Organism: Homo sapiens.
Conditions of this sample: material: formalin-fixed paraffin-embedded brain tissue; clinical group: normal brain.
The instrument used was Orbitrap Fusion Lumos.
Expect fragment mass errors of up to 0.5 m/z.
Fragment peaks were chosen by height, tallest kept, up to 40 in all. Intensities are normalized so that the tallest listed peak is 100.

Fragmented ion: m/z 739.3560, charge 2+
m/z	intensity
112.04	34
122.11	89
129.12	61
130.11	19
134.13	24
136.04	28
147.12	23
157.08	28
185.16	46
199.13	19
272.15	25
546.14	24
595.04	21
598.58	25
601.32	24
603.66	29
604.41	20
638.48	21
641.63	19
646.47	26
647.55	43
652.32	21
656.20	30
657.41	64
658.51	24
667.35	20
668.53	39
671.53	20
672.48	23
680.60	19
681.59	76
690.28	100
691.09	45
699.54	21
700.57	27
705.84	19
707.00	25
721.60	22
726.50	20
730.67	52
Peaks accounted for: -
Candidate: no peptide assigned